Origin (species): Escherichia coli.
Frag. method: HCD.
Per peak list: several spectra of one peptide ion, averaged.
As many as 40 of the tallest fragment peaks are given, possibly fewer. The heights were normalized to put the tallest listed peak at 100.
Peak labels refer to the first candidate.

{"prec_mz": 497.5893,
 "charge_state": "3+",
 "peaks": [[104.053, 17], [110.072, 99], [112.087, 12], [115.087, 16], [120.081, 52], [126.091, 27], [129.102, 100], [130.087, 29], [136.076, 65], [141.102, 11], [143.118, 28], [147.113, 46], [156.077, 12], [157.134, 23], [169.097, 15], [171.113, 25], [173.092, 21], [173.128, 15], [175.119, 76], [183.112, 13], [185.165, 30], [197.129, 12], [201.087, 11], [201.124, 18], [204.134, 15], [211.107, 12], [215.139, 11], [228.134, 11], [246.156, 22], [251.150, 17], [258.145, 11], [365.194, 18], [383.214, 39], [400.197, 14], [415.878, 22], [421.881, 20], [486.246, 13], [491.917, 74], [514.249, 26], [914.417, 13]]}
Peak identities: 175.12 y1 +R, 246.16 y2 +A, 383.21 y3 +H, 514.25 y4 +M, 400.20 y6²⁺ +DK[Acetyl], 914.42 y7 +D, 421.88 y10³⁺ +HLV, 228.13 b2 +LN, 365.19 b3 +H, 211.11 b2-NH3, 491.92 parent-NH3³⁺, 104.05 immonium M, 110.07 immonium H, 112.09 immonium R-NH3, 126.09 immonium K(ac)-NH3, 143.12 immonium K(ac)
ID: LNHLVDDK[Acetyl]MHAR, high, 99%
Modifications: acetylation on K8
Calculated monoisotopic mass: 1489.7460 Da
Matched intensity: 46%
Bonds covered: 8 of 11
Organism: Escherichia coli
Order not fixed by the main ion series: L1-N2, L4-V5, D7-K8